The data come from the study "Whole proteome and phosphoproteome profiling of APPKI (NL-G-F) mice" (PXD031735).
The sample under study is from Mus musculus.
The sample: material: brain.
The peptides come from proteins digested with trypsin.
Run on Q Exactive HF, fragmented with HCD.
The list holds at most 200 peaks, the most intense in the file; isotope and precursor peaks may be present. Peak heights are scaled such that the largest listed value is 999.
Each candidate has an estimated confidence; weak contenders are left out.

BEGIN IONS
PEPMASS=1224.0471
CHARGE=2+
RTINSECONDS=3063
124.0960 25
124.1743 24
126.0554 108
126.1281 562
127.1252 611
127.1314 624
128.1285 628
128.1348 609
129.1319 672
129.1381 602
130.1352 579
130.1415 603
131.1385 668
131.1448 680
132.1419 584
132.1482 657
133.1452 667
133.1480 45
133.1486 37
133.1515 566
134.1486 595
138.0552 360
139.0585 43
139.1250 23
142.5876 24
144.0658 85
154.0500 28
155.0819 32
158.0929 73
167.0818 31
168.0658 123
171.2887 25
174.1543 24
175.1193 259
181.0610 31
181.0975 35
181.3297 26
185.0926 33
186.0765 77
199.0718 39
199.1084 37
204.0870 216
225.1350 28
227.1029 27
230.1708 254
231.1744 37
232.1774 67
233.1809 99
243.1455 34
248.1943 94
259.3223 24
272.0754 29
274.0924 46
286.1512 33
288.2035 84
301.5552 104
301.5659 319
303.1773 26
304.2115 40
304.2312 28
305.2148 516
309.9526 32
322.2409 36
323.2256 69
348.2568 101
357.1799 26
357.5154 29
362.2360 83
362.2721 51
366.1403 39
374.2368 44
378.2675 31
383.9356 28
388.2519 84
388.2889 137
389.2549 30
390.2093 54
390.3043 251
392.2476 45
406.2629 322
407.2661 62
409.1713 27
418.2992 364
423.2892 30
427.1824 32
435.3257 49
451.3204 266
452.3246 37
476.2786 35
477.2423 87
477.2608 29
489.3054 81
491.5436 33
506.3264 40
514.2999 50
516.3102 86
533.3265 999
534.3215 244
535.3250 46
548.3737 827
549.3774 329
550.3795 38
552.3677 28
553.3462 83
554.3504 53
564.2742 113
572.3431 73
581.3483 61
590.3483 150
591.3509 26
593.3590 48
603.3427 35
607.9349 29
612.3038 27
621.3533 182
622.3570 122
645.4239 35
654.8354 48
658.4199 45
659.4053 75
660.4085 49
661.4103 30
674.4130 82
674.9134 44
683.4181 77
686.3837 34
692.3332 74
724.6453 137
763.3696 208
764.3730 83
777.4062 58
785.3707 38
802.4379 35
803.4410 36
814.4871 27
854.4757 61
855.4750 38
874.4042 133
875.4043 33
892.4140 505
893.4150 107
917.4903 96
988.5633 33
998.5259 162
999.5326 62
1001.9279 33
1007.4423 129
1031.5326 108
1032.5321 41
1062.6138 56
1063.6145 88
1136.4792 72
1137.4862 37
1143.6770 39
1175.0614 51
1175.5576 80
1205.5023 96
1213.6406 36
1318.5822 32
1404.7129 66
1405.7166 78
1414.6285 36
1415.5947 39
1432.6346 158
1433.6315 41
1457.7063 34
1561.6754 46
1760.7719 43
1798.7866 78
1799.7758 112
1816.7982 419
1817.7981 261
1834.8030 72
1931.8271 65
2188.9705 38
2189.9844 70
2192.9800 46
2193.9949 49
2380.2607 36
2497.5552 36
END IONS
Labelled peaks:
175.1193  y1
303.1773  y2
390.2093  y3
477.2423  y4
564.2742  y5
692.3332  y6
763.3696  y7
892.4140  y8
1007.4423  y9
1136.4792  y10
418.2992  b1
533.3265  b2
590.3483  b3
917.4903  b6
1031.5326  b7
158.0929  y1-NH3
286.1512  y2-NH3
874.4042  y8-H2O
1205.5023  y11-H3PO4
1318.5822  y12-H3PO4
1432.6346  y13-H3PO4
1561.6754  y14-H3PO4
1816.7982  y17-H3PO4
1931.8271  y18-H3PO4
572.3431  b3-H2O
1213.6406  b9-H3PO4
1457.7063  b11-H3PO4
390.3043  a1
1175.0614  precursor-H3PO4++
357.1799  internal ENI
305.2148  cleaved tag
126.1281  reporter ion
127.1252  reporter ion
127.1314  reporter ion
128.1285  reporter ion
128.1348  reporter ion
129.1319  reporter ion
129.1381  reporter ion
130.1352  reporter ion
130.1415  reporter ion
131.1385  reporter ion
131.1448  reporter ion
132.1419  reporter ion
132.1482  reporter ion
133.1452  reporter ion
133.1480  reporter ion
133.1486  reporter ion
133.1515  reporter ion
134.1486  reporter ion
591.3509  b3 iso1
764.3730  y7 iso1
875.4043  y8-H2O iso1
893.4150  y8 iso1
1032.5321  b7 iso1
1137.4862  y10 iso1
1175.5576  precursor-H3PO4++ iso1
1433.6315  y13-H3PO4 iso1
1817.7981  y17-H3PO4 iso1
Possible sequences: {"[TMTpro]-LDGPTENIS[Phospho]EDEAQSSSQR": "very strong, 99%"}
Mods: a TMTpro tag on the N-terminus and phosphorylation on S9; Elemental formula: C89[13C]7H157N26[15N]2O44P; Mass error: -1.0 ppm; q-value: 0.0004; Protein: La ribonucleoprotein 1B (Larp1b, F6U5V1); Location: 258-276; Protein's organism: Mus musculus; Stretches of unproven order: P4-E6, I8-S9